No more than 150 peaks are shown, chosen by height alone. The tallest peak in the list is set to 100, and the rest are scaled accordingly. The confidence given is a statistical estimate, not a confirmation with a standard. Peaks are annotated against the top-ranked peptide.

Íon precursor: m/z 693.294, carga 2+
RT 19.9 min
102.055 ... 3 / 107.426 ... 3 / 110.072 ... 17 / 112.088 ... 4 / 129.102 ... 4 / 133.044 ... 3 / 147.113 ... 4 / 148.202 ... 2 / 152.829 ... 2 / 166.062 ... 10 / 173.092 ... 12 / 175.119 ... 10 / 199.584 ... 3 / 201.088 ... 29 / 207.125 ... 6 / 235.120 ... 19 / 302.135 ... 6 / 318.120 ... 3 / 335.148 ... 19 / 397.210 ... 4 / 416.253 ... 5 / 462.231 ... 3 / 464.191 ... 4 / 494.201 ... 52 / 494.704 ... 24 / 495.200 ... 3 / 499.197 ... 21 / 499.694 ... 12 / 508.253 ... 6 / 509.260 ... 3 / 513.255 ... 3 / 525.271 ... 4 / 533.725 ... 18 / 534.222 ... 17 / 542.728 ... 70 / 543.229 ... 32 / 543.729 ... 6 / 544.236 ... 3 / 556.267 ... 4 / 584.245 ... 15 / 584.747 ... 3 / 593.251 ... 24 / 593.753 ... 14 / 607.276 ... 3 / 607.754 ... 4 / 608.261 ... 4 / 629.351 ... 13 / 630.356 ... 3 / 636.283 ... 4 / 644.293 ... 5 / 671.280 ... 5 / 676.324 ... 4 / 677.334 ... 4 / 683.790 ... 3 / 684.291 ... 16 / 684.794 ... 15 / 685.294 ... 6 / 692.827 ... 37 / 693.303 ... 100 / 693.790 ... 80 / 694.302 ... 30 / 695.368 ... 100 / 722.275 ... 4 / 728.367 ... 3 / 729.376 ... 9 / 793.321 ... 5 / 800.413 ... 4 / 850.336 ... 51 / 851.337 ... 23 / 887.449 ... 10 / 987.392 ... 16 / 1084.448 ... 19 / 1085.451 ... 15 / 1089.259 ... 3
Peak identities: 175.119 is y1, 335.148 is y2, 464.191 is y3, 722.275 is y5, 793.321 is y6, 850.336 is y7, 987.392 is y8, 494.201 is y8(2+), 1084.448 is y9, 542.728 is y9(2+), 593.251 is y10(2+), 201.088 is b2, 302.135 is b3, 318.120 is y2-17, 533.725 is y9-18(2+), 584.245 is y10-18(2+), 173.092 is a2, 684.291 is parent-18(2+), 207.125 is int(PH-28), 235.120 is int(PH), 102.055 is imm(E), 110.072 is imm(H), 112.088 is imm(R-17), 133.044 is imm(C(cam)), 494.704 is y8(2+) iso1, 534.222 is y9-18(2+) iso1, 543.229 is y9(2+) iso1, 543.729 is y9(2+) iso2, 544.236 is y9(2+) iso3, 584.747 is y10-18(2+) iso1, 593.753 is y10(2+) iso1, 684.794 is parent-18(2+) iso1, 685.294 is parent-18(2+) iso2, 851.337 is y7 iso1, 1085.451 is y9 iso1
Proposed sequence: AETPHGAEEEC(+57.02)R (almost certain, 99%)
Mods: carbamidomethylation on C11
Calculated mass: 1384.5677 Da
Share of listed intensity explained: 53%
Bond coverage: 9 of 11
Species: Homo sapiens

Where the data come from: Species: Homo sapiens. Peptides were produced with trypsin as the protease. The method of fragmentation was HCD.